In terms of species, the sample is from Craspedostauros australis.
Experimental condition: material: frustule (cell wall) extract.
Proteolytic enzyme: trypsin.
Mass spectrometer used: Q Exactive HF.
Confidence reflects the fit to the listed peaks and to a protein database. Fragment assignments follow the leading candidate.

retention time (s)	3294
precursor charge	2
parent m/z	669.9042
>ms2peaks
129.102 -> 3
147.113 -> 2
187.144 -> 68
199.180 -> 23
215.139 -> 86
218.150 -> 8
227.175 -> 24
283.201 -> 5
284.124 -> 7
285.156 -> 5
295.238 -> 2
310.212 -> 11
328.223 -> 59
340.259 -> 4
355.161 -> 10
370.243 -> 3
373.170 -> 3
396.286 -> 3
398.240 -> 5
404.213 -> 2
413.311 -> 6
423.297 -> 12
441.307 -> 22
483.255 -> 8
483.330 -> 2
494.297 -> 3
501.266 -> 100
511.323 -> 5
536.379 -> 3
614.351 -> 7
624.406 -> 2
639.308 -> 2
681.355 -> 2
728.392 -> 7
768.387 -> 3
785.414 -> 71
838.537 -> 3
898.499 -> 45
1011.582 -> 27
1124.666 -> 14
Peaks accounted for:
147.113,y1 +K
218.150,y2 +A
404.213,y4 +GE
501.266,y5 +P
614.351,y6 +I
728.392,y7 +N
785.414,y8 +G
898.499,y9 +L
1011.582,y10 +L
1124.666,y11 +I
215.139,b2 +TI
328.223,b3 +I
441.307,b4 +L
838.537,b8
129.102,y1-H2O
483.255,y5-H2O
768.387,y8-NH3
310.212,b3-H2O
423.297,b4-H2O
536.379,b5-H2O
187.144,a2
413.311,a4
199.180,internal-II-CO
227.175,internal-II
284.124,internal-PGE
285.156,internal-LGN
340.259,internal-IIL
355.161,internal-PGEA
398.240,internal-LLGN
Top candidate: TIILLGNIPGEAK
P(correct): 99%
Close rivals: none
Modifications: none; Molecular formula: C61H107N15O18; Calculated monoisotopic mass: 1337.7919 Da; Explained intensity: 95%; Backbone bonds with an ion: 10 of 12; Measured neutral mass: 1337.794 Da